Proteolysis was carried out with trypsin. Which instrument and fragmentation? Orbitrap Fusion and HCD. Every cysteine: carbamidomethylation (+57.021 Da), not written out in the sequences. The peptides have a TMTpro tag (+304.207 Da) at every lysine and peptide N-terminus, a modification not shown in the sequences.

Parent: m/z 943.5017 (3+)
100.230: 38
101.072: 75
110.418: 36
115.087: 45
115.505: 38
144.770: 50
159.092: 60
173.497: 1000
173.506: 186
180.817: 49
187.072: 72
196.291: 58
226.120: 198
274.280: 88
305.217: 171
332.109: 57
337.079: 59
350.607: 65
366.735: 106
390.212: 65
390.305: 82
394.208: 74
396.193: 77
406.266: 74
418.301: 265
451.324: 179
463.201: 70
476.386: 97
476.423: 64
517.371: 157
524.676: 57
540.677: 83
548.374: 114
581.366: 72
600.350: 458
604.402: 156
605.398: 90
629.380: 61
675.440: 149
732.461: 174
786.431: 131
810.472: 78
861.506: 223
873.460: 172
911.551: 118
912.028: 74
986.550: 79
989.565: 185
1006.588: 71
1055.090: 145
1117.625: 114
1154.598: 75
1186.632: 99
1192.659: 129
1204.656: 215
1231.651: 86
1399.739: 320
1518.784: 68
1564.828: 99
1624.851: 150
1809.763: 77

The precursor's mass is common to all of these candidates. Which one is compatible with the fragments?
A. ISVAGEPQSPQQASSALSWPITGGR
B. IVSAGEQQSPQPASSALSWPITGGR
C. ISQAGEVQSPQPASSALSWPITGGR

B, peptide IVSAGEQQSPQPASSALSWPITGGR.

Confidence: 99%
Fragment assignments:
mz,ion
390.212,y4
600.350,y6
786.431,y7
873.460,y8
986.550,y9
1231.651,y12
1399.739,y14
1624.851,y16
418.301,b1
517.371,b2
604.402,b3
675.440,b4
732.461,b5
861.506,b6
989.565,b7
1117.625,b8
1204.656,b9
390.305,a1
187.072,internal-GE
226.120,internal-PQ
394.208,internal-PQPA
101.072,imm Q
159.092,imm W
305.217,cleaved tag